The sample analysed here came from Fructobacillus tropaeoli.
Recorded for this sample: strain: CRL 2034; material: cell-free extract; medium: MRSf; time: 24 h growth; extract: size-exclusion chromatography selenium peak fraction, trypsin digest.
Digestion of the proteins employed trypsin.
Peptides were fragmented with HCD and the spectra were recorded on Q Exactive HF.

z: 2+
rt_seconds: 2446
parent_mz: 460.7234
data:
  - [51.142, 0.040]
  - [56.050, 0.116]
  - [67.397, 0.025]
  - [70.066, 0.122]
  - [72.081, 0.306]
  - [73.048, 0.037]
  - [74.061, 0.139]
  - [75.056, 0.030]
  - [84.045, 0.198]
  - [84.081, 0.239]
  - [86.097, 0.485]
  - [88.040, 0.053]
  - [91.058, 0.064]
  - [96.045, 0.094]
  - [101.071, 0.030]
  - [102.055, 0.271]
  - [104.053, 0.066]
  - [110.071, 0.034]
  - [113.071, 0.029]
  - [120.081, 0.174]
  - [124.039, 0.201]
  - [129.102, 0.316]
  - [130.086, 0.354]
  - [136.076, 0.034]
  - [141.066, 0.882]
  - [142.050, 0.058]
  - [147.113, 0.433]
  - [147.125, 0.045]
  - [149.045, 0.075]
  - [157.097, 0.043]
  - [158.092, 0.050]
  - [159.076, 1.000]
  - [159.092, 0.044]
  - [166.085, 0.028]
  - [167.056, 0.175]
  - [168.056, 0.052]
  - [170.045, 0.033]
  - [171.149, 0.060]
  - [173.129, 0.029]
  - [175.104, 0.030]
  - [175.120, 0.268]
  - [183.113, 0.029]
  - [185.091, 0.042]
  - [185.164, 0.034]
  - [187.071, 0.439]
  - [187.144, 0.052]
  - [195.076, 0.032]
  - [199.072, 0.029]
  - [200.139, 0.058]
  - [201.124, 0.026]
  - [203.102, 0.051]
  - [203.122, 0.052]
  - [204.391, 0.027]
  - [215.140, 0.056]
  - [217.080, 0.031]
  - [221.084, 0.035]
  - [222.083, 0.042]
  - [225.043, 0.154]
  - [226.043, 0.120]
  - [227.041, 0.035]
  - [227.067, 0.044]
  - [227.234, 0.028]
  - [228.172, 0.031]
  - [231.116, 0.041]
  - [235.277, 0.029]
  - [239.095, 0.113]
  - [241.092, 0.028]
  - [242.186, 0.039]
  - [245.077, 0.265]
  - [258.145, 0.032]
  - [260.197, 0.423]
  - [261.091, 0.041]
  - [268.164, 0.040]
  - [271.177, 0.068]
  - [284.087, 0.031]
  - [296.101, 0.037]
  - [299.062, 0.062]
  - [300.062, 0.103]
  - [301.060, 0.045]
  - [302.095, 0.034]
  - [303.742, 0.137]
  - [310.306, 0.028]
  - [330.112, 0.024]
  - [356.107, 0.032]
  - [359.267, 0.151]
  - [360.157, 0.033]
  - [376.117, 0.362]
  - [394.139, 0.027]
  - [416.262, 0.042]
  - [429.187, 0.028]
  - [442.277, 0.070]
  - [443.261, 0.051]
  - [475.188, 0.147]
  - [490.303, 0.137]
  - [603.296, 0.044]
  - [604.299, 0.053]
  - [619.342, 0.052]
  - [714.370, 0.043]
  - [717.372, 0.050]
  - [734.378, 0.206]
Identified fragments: y1 = 147.113, y2 = 260.197, y3 = 359.267, y4 = 490.303, y5 = 619.342, y6 = 734.378, b2 = 187.071, b3 = 302.095, y1-H2O = 129.102, y1-NH3 = 130.086, y2-H2O = 242.186, b3-H2O = 284.087, a2 = 159.076, int. EMV = 360.157, int. DEM = 376.117, int. DEMV = 475.188, imm V = 72.081, imm E-H2O = 84.045, imm K-NH3 = 84.081, imm L/I = 86.097, imm D = 88.040, imm E = 102.055, imm M = 104.053
Suggested sequence: GEDEMVLK, 99%
Elemental formula: C38H65N9O15S; Bond coverage: 6 of 7; From protein: Bifunctional protein GlmU (glmU, A0ABN9YRC3); Neutral mass: 919.432 Da